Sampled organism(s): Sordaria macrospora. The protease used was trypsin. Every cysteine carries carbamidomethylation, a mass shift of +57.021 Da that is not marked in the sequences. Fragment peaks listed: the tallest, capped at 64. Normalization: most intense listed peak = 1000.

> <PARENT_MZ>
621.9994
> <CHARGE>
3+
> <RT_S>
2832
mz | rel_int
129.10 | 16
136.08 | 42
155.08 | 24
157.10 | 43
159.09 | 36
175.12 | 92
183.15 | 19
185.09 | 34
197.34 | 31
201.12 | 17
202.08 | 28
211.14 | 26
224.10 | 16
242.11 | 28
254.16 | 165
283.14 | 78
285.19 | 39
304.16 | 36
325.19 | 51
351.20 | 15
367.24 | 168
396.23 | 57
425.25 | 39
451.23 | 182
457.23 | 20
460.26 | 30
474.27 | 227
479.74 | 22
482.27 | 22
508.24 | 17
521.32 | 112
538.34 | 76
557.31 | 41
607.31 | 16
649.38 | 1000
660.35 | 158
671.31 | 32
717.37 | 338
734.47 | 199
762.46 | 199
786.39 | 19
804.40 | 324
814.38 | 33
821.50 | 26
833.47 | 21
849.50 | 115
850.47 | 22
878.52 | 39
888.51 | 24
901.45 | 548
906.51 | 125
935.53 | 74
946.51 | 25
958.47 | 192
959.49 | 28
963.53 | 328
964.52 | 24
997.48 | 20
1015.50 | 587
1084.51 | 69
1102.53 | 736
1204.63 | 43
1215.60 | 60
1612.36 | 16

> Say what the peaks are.
175.12 (y1), 304.16 (y2), 474.27 (y4), 660.35 (y5), 717.37 (y6), 804.40 (y7), 901.45 (y8), 451.23 (y8++), 958.47 (y9), 479.74 (y9++), 1015.50 (y10), 1102.53 (y11), 1215.60 (y12), 254.16 (b2), 367.24 (b3), 521.32 (b5), 649.38 (b6), 325.19 (b6++), 762.46 (b7), 849.50 (b8), 425.25 (b8++), 906.51 (b9), 963.53 (b10), 482.27 (b10++), 1204.63 (b13), 786.39 (y7-H2O), 997.48 (y10-H2O), 1084.51 (y11-H2O), 888.51 (b9-H2O), 946.51 (b10-NH3), 734.47 (a7), 821.50 (a8), 878.52 (a9), 155.08 (int(PG)), 157.10 (int(PS-CO)), 183.15 (int(PL-CO)), 185.09 (int(PS)), 201.12 (int(IS)), 202.08 (int(SGG)), 211.14 (int(PL)), 224.10 (int(GPS-H2O)), 242.11 (int(GPS)), 283.14 (int(PGQ)), 396.23 (int(LPGQ)), 159.09 (Imm-W)

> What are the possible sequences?
1) RPLPGQISGGPSGWGLER (prob. 0.99)

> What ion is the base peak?
For m/z 649.38, the assignment is b6: the first 6 residues (RPLPGQ), charge 1+.

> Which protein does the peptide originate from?
Uncharacterized protein (SMACR_09168, A0A8S8ZZJ6), residues 281 to 298.

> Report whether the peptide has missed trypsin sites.
None present.